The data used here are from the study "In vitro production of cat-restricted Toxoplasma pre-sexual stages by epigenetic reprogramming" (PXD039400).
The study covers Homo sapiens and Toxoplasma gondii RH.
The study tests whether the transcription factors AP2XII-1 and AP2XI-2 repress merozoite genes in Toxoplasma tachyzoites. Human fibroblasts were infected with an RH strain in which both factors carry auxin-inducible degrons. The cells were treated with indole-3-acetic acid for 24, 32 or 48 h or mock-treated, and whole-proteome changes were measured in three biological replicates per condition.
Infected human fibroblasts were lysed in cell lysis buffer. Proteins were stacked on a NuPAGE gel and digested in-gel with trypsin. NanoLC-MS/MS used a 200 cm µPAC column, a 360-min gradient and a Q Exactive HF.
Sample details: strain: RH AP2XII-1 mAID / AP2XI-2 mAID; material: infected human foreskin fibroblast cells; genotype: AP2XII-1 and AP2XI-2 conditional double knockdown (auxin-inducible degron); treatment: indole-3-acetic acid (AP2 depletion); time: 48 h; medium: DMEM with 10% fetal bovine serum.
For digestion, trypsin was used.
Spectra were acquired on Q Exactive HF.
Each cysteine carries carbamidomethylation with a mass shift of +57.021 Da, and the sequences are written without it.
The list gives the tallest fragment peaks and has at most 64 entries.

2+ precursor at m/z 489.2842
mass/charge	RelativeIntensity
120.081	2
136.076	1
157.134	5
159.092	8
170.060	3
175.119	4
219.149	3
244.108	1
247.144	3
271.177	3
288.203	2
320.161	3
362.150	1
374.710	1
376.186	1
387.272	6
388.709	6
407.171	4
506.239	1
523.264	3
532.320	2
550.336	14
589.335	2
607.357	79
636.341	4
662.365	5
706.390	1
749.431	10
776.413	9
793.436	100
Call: ALWGYVLR
Confidence in the match: almost certain
Runners-up: none close
Mods: none | Elemental formula: C48H72N12O10 | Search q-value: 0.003 | Termini: one end was not made by the enzyme
Matched peaks:
136.08 Imm-Y
157.13 a_2
159.09 Imm-W
175.12 y_1
244.11 internal WG
271.18 y_2-NH3
288.20 y_2
320.16 internal GYV
387.27 y_3
388.71 y_6-NH3(2+)
407.17 internal WGY
506.24 internal WGYV
550.34 y_4
607.36 y_5
776.41 y_6-NH3
793.44 y_6